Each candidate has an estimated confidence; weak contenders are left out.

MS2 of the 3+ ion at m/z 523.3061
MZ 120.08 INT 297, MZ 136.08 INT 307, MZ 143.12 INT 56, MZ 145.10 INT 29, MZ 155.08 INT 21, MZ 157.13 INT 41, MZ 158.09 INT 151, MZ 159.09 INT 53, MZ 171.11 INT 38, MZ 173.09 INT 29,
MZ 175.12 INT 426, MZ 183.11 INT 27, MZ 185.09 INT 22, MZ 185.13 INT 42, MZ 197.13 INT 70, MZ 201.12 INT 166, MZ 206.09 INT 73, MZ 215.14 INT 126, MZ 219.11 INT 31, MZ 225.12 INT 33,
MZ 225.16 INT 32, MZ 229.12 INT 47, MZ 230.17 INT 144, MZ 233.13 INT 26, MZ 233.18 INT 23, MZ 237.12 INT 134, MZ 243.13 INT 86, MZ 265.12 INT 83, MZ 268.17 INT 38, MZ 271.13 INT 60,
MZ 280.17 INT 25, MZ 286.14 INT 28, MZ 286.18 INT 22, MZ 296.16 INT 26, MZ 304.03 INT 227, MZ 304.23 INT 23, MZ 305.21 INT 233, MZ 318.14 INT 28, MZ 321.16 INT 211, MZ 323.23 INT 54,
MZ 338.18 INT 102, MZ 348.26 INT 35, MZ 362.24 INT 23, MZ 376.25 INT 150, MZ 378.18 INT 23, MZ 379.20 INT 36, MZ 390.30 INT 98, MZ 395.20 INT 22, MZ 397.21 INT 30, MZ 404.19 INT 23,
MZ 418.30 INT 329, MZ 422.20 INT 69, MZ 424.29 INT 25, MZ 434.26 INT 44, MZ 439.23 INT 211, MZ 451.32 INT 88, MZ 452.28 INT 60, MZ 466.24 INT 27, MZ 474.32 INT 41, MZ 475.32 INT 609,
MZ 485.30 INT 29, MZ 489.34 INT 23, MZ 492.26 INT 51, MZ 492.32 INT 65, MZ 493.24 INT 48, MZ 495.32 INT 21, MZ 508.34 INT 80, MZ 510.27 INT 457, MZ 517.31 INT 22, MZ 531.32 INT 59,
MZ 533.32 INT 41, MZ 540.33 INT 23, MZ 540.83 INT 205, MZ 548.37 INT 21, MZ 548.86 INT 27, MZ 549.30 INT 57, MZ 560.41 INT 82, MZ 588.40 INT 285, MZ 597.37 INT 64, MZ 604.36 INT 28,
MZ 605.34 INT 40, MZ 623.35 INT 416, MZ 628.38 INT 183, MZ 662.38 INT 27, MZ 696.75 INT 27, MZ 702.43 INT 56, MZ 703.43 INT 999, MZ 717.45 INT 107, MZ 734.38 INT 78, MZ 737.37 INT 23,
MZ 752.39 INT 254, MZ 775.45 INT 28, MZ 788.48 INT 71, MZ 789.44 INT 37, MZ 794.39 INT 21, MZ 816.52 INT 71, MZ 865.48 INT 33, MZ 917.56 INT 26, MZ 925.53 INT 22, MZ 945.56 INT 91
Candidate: [+304.2071]-LGLDIEIATYR
Confidence: confident
Lower-ranked matches: -
Calculated monoisotopic mass: 1566.8942 Da
Error: +1.4 ppm
Bonds covered: 10 of 10
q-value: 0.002
Order taken from the database: none
Peaks accounted for: Imm-Y = 136.08, int. GL-CO = 143.12, int. AT-CO = 145.10, int. AT-H2O = 155.08, int. IA-CO = 157.13, y1-NH3 = 158.09, int. GL = 171.11, int. AT = 173.09, y1 = 175.12, int. IA = 185.13, int. LD-CO = 201.12, int. IE-CO = 215.14, int. IE-H2O = 225.12, int. LD = 229.12, int. TY-CO = 237.12, int. IE = 243.13, int. TY = 265.12, int. IAT-H2O = 268.17, int. GLD = 286.14, int. IAT = 286.18, intact tag = 305.21, y2-NH3 = 321.16, y2 = 338.18, a1 = 390.30, b1 = 418.30, y3-NH3 = 422.20, y3 = 439.23, b2 = 475.32, y4-H2O = 492.26, y4-NH3 = 493.24, y4 = 510.27, a3 = 560.41, b3 = 588.40, y5-H2O = 605.34, y5 = 623.35, b4 = 703.43, y6-H2O = 734.38, y6 = 752.39, b5 = 816.52, y7 = 865.48, a6 = 917.56, b6 = 945.56

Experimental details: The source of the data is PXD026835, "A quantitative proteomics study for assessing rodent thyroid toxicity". Biological source: Rattus norvegicus. Recorded for this sample: strain: Wistar (RjHan:WI), male; material: liver; fraction: 1. The enzyme used for digestion was trypsin. The fragmentation method was HCD, and the measurements were made on Q Exactive HF.